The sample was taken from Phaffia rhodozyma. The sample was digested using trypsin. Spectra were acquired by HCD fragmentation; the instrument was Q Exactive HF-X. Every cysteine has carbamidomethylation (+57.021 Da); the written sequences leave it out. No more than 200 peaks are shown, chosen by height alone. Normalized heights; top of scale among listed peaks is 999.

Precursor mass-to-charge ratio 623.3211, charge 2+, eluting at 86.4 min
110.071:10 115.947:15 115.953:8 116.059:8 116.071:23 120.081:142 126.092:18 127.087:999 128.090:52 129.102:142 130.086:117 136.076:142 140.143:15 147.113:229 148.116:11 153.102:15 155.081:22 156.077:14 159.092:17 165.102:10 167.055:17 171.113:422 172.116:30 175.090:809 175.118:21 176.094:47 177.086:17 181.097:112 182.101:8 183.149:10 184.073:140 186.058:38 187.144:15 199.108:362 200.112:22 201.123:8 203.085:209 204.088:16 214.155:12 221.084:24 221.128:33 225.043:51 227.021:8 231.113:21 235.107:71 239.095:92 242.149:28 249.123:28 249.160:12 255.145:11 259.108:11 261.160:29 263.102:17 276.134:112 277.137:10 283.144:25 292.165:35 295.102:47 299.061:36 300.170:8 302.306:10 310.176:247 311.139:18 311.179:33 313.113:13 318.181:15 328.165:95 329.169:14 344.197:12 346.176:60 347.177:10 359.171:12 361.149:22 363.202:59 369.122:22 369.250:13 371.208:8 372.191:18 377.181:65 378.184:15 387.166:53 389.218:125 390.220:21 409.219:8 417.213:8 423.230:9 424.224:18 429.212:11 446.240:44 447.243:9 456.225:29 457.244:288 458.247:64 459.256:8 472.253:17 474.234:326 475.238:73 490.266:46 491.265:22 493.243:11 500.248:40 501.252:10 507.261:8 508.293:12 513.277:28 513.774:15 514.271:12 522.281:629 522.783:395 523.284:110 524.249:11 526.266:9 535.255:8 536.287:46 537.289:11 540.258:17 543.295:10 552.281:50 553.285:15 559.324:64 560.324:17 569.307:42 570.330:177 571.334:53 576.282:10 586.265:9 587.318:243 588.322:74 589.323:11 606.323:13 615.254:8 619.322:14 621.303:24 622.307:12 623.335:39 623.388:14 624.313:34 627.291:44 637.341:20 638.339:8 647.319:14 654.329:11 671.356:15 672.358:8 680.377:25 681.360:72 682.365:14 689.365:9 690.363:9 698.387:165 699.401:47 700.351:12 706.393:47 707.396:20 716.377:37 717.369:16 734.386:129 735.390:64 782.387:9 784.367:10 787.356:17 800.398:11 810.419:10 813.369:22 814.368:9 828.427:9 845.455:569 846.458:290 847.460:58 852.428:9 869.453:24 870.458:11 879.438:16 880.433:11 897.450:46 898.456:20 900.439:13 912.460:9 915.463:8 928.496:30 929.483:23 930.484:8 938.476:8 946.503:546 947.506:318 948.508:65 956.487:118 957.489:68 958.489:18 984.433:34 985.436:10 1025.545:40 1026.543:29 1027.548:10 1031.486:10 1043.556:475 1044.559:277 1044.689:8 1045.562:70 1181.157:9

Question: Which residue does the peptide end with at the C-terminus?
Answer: Lysine, symbol K.

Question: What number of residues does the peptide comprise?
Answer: Residues: 10.

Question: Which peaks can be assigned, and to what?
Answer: 147.113 = y1 +K | 310.176 = y2 +Y | 457.244 = y3 +F | 570.330 = y4 +I | 698.387 = y5 +Q | 845.455 = y6 +F | 423.230 = y6++ | 946.503 = y7 +T | 1043.556 = y8 +P | 522.281 = y8++ | 203.085 = b2 +AM | 129.102 = y1-H2O | 130.086 = y1-NH3 | 292.165 = y2-H2O | 681.360 = y5-NH3 | 828.427 = y6-NH3 | 928.496 = y7-H2O | 929.483 = y7-NH3 | 1025.545 = y8-H2O | 513.277 = y8-H2O++ | 175.090 = a2 | 171.113 = internal PT-CO | 181.097 = internal PT-H2O | 199.108 = internal PT | 214.155 = internal QI-CO | 221.128 = internal TF-CO | 231.113 = internal TF-H2O | 242.149 = internal QI | 249.123 = internal TF | 261.160 = internal IF | 276.134 = internal FQ | 283.144 = internal FY-CO | 311.139 = internal FY | 328.165 = internal PTF-H2O | 346.176 = internal PTF | 359.171 = internal TFQ-H2O | 377.181 = internal TFQ | 389.218 = internal FQI | 424.224 = internal IFY | 474.234 = internal PTFQ | 490.266 = internal TFQI | 536.287 = internal FQIF | 552.281 = internal QIFY | 587.318 = internal PTFQI | 734.386 = internal PTFQIF | 120.081 = immonium F | 136.076 = immonium Y | 148.116 = y1 13C | 172.116 = internal PT-CO 13C | 176.094 = a2 13C | 182.101 = internal PT-H2O 13C | 200.112 = internal PT 13C | 204.088 = b2 13C | 277.137 = internal FQ 13C | 311.179 = y2 13C | 329.169 = internal PTF-H2O 13C | 347.177 = internal PTF 13C | 378.184 = internal TFQ 13C | 390.220 = internal FQI 13C | 458.247 = y3 13C | 475.238 = internal PTFQ 13C | 491.265 = internal TFQI 13C | 522.783 = y8++ 13C | 523.284 = y8++ 13C2 | 537.289 = internal FQIF 13C | 553.285 = internal QIFY 13C | 571.334 = y4 13C | 588.322 = internal PTFQI 13C | 589.323 = internal PTFQI 13C2 | 682.365 = y5-NH3 13C | 735.390 = internal PTFQIF 13C | 846.458 = y6 13C | 847.460 = y6 13C2 | 930.484 = y7-NH3 13C | 947.506 = y7 13C | 948.508 = y7 13C2 | 1026.543 = y8-H2O 13C | 1027.548 = y8-H2O 13C2 | 1044.559 = y8 13C | 1045.562 = y8 13C2

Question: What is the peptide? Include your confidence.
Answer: AMPTFQIFYK 99%

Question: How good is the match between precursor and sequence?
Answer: The calculated m/z comes out at 623.3205, for an error of +1.0 ppm.

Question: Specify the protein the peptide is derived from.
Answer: Thioredoxin (A0A0F7SV42), residues 71 to 80.

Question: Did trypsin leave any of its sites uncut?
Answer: Count: 0.